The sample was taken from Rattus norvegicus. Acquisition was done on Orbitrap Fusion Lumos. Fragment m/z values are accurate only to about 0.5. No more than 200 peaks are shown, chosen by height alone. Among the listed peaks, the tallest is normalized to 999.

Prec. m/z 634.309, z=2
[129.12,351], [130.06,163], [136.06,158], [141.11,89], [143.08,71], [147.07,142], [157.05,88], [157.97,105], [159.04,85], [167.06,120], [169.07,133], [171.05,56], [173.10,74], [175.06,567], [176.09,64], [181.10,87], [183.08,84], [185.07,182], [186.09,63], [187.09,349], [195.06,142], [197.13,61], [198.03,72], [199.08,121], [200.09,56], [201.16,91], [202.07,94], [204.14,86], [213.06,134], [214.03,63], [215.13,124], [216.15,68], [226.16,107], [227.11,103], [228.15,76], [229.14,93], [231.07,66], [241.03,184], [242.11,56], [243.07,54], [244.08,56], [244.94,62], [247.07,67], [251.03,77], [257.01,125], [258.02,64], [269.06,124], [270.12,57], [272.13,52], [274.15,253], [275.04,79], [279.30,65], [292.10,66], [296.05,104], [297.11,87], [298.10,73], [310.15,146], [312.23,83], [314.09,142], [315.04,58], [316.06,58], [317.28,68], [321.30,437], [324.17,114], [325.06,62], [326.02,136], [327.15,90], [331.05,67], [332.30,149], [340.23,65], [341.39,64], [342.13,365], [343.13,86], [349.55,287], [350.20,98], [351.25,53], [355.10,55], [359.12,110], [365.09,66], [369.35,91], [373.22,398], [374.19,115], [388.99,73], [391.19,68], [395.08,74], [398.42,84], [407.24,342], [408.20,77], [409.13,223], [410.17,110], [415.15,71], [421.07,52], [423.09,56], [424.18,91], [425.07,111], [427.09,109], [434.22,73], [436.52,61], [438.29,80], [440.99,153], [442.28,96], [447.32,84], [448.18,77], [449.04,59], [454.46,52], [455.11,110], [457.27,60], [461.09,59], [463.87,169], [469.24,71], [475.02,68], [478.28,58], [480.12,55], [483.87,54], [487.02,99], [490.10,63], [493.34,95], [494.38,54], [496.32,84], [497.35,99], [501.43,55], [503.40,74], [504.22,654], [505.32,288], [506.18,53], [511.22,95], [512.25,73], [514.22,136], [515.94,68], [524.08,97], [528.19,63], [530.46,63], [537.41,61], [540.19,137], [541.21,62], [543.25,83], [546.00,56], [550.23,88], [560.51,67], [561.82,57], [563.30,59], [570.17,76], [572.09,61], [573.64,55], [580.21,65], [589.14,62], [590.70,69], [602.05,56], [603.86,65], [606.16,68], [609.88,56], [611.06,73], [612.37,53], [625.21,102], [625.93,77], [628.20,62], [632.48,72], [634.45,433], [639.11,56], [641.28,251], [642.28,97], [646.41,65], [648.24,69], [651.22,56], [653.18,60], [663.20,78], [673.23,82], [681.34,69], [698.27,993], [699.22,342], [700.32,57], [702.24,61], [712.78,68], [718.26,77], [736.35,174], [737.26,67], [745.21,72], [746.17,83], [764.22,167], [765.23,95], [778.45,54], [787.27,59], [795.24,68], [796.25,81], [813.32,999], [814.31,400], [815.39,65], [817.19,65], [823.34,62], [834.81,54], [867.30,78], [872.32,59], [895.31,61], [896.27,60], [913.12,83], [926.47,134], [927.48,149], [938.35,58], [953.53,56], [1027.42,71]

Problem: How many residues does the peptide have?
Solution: The peptide has 11 residues.

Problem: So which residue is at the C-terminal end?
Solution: R, that is, arginine.

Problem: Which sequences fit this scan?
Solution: [Ammonia-loss]-QETLDGHMVVR (confident, 99%)

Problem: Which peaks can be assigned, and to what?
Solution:
* 813.32 = y7
* 698.27 = y6
* 504.22 = y4
* 175.06 = y1
* 321.30 = y5²⁺
* 814.31 = y7 13C
* 373.22 = y3
* 342.13 = b3
* 699.22 = y6 13C
* 407.24 = y7²⁺
* 505.32 = y4 13C
* 274.15 = y2
* 641.28 = y5
* 241.03 = b2
* 463.87 = y8²⁺
* 764.22 = b7
* 314.09 = a3
* 514.22 = y9²⁺
* 213.06 = a2
* 926.47 = y8
* 374.19 = y3 13C
* 455.11 = b4
* 625.21 = parent-H2O²⁺
* 642.28 = y5 13C
* 765.23 = b7 13C
* 157.05 = y1-H2O
* 570.17 = b5
* 681.34 = y6-NH3
* 895.31 = b8

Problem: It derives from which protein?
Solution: Neural cell adhesion molecule 1 (Ncam1, P13596), residues 363 to 373.

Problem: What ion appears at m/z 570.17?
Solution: The m/z 570.17 peak is b5, meaning the first 5 residues (QETLD), charge 1+.